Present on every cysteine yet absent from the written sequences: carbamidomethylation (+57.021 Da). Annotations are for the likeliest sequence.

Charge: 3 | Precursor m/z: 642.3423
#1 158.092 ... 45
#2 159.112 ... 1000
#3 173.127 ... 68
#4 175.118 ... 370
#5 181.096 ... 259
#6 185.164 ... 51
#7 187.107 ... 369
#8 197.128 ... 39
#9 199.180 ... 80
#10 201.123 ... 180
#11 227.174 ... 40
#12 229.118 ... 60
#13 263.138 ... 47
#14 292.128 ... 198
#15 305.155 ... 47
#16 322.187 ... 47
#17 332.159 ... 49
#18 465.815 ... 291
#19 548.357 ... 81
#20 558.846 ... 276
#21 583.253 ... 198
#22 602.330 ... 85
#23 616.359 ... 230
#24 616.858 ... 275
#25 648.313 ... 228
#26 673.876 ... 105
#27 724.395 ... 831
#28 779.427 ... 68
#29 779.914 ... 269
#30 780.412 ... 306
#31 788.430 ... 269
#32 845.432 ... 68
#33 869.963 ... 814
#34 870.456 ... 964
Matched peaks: 175.118 = y1 +R, 322.187 = y2 +F, 548.357 = y4 +LL, 465.815 = y7^2 +RLI, 558.846 = y9^2 +AD, 616.359 = y10^2 +D, 673.876 = y11^2 +D, 724.395 = y12^2 +T, 788.430 = y13^2 +Q, 869.963 = y14^2 +Y, 187.107 = b2 +SV, 158.092 = y1-17, 305.155 = y2-17, 779.427 = y13-18^2, 779.914 = y13-17^2, 332.159 = b3-18, 159.112 = a2, 199.180 = LI-28 internal, 227.174 = LI internal, 263.138 = VY internal, 292.128 = YQ internal, 616.858 = y10^2 M+1, 780.412 = y13-17^2 M+1
Best match: SVYQTDDADRLILLFR, probability 99%
Calculated monoisotopic mass: 1924.0054 Da
Intensity explained: 74%
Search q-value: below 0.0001
Precursor neutral mass: 1924.005 Da
Stretches of unproven order: S1-V2, A8-D9, R10-I12

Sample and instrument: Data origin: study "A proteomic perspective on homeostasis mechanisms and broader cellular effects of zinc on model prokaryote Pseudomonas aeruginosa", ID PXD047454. The sample was taken from Pseudomonas aeruginosa PAO1. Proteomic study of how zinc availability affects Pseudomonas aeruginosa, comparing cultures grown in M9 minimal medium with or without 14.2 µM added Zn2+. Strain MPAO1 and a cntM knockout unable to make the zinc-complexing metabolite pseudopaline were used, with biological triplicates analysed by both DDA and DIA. Conditions of this sample: material: cells; medium: M9 minimal medium; time: 16 h (mid-log phase). Digested with trypsin. Which instrument? Q Exactive.